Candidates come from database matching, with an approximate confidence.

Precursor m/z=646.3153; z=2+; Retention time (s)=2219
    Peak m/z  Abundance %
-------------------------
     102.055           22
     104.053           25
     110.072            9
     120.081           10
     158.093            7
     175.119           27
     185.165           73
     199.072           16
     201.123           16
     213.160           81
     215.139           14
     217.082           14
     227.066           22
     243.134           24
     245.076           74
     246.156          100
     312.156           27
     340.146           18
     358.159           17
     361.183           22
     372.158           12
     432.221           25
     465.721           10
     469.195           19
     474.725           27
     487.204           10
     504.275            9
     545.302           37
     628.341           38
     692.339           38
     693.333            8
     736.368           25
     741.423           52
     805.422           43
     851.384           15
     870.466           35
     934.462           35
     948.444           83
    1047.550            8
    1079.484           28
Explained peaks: [(175.119, "y1 +R"), (246.156, "y2 +A"), (361.183, "y3 +D"), (432.221, "y4 +A"), (545.302, "y5 +L"), (692.339, "y6 +M[Oxidation]"), (805.422, "y7 +L"), (934.462, "y8 +E"), (1047.550, "y9 +I"), (245.076, "b2 +ED"), (358.159, "b3 +I"), (487.204, "b4 +E"), (158.093, "y1-NH3"), (628.341, "y6-CH4SO"), (741.423, "y7-CH4SO"), (870.466, "y8-CH4SO"), (227.066, "b2-H2O"), (340.146, "b3-H2O"), (469.195, "b4-H2O"), (102.055, "a1"), (217.082, "a2"), (215.139, "internal IE-CO"), (243.134, "internal IE"), (104.053, "M immonium")]
Candidate peptides: {"EDIELM[Oxidation]LADAR": "99%"}
Formula: C53H90N14O21S | Calculated mass: 1290.6126 Da | Error: +2.7 ppm | Share of listed intensity explained: 62% | Measured neutral mass: 1290.616 Da | Residues whose order the peaks leave open: E1-D2

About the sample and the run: Cleavage enzyme: trypsin. Instrument used: Q Exactive HF. Fragmentation used: HCD.